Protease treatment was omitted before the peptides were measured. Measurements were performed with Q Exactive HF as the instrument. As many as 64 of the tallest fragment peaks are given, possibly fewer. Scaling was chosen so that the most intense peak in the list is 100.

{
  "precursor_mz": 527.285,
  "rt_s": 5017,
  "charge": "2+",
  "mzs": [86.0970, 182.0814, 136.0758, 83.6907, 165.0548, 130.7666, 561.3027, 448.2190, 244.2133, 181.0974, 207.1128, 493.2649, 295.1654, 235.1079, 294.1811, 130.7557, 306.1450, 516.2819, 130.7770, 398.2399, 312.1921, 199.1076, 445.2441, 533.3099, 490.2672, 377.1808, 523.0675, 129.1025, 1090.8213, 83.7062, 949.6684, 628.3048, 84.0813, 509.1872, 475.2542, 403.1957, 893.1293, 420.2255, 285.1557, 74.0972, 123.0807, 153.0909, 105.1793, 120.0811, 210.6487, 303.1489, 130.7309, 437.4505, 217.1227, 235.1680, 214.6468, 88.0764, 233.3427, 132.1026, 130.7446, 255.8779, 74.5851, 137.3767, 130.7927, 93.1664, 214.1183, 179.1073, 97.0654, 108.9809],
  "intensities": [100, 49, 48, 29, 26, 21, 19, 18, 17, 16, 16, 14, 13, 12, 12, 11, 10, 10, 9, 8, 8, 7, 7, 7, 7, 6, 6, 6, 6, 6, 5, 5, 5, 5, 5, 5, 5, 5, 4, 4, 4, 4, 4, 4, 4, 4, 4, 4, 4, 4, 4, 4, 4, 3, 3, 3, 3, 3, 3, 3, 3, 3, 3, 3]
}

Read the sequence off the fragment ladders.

With a charge of 2+, the precursor at m/z 527.285 amounts to 1052.555 Da as a neutral molecule.

y series, reading in from the C-terminus, initial value water plus a proton (19.018):
y1 182.0814: +163.0636 = Y
y2 295.1654: +113.0840 = L/I
y4 493.2649: +198.0995 = perhaps P + T (order unknown)
Difference between MH+ and the last y ion: 560.30 = a stretch that the mass alone does not identify

The b ions, taken from the N-terminus, build up from a proton (1.007):
b2 235.1079: +234.1006 = perhaps A + Y, or F + S, or H + P (order unknown)
b3 306.1450: +71.0371 = A
b4 377.1808: +71.0358 = A
b5 448.2190: +71.0382 = A
b6 561.3027: +113.0837 = L/I

Reading, N- to C-terminus: [234.1006 Da]AAAL[198.0995 Da]LY (unresolved stretches are given as masses). Each L may be isoleucine.

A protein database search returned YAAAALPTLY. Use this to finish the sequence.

The gap of 234.1006 is YA, calculated 234.100.
The gap of 198.0995 is PT, calculated 198.100.
Total: 1052.554 Da calculated, 1052.555 Da from the precursor.

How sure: almost certain
Fragment annotation:
86.0970: L/I immonium
136.0758: Y immonium
181.0974: internal PT-18
182.0814: y1
199.1076: internal PT
207.1128: a2
214.1183: internal AAA
235.1079: b2
285.1557: internal AAAA
294.1811: internal LPT-18
295.1654: y2
306.1450: b3
312.1921: internal LPT
377.1808: b4
420.2255: a5
448.2190: b5
475.2542: y4-18
493.2649: y4
533.3099: a6
561.3027: b6